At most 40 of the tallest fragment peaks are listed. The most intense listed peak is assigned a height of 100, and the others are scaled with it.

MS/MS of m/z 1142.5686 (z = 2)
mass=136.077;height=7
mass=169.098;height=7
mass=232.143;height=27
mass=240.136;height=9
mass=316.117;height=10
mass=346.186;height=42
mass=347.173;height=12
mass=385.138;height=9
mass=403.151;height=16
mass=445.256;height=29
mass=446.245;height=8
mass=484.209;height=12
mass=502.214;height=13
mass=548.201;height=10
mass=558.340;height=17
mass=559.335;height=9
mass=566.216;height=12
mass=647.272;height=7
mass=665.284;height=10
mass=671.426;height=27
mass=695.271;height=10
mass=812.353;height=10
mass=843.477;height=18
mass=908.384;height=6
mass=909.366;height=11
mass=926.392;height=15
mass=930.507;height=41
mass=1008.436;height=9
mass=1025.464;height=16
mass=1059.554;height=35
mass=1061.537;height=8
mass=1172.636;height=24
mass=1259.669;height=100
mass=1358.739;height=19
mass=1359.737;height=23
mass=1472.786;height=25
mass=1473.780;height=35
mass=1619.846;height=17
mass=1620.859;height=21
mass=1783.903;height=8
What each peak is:
136.077,imm(Y)
169.098,b_2-H2O
232.143,y_2
240.136,b_3-H2O
316.117,int AED
346.186,y_3
403.151,int SAED
445.256,y_4
484.209,b_5-H2O
502.214,b_5
558.340,y_5
647.272,b_6-H2O
665.284,b_6
671.426,y_6
812.353,b_7
843.477,y_8
908.384,b_8-H2O
909.366,b_8-NH3
926.392,b_8
930.507,y_9
1008.436,b_9-NH3
1025.464,b_9
1059.554,y_10
1172.636,y_11
1259.669,y_12
1358.739,y_13
1359.737,y_13 iso1
1472.786,y_14
1473.780,y_14 iso1
1619.846,y_15
1620.859,y_15 iso1
Call: VSAEDYFNVSLESGDLLVNGR
Estimated probability: 99%
PTMs: none
Calculated monoisotopic mass: 2283.1019 Da
Mass error: +9.1 ppm
Intensity explained: 89%
Source protein: Protocadherin gamma-B1 (PCDHGB1, Q9Y5G3)
Residues: 66-86
Precursor neutral mass: 2283.123 Da
Order not fixed by the main ion series: V1-D5, G14-D15, G20-R21

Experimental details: Sample origin: Homo sapiens. Protein cleavage by trypsin. The data were collected using HCD fragmentation.